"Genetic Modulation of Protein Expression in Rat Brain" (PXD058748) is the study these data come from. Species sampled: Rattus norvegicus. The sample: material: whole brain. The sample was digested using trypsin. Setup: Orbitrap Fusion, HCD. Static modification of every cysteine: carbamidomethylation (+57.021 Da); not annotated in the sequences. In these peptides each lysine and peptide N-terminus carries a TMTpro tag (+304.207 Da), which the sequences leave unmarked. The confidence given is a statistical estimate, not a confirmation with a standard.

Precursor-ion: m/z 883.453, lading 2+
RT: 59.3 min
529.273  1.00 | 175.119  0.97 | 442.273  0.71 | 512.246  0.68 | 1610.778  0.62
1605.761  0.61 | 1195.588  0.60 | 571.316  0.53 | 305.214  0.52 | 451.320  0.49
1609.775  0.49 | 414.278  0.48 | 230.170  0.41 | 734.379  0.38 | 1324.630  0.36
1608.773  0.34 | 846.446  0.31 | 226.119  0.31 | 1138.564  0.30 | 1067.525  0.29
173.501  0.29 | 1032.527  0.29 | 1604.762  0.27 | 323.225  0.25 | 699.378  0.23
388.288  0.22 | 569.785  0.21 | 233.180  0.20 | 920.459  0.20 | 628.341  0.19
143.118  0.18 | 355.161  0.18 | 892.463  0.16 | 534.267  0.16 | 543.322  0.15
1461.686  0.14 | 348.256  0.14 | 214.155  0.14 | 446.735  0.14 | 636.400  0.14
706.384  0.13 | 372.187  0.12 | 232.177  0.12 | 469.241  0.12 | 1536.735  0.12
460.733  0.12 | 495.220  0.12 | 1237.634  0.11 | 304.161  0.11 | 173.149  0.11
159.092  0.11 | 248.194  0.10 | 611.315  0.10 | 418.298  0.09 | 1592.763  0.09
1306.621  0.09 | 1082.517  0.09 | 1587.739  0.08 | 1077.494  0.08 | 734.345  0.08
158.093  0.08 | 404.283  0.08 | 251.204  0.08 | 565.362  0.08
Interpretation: HEYWFAVPQER (prob. 99%)
Chemical formula: C77[13C]7H117N19[15N]2O21; Theoretical neutral mass: 1764.8908 Da; Intensity explained: 60%; Cleavages seen: 9 of 10; Species: Rattus norvegicus; Precursor neutral mass: 1764.891 Da
What each peak is:
y1-NH3+	158.093
imm(W)	159.092
y1+	175.119
internal-PQ	226.119
y2+	304.161
cleaved tag	305.214
internal-PQE	355.161
a1+	414.278
b1+	442.273
y4-NH3+	512.246
y4+	529.273
b5++	534.267
a2+	543.322
b6++	569.785
b2+	571.316
y5-NH3+	611.315
y5+	628.341
y6+	699.378
a3+	706.384
b3+	734.379
y7+	846.446
a4+	892.463
b4+	920.459
y8+	1032.527
b5+	1067.525
b6+	1138.564
y9+	1195.588
b7+	1237.634
y10-H2O+	1306.621
y10+	1324.630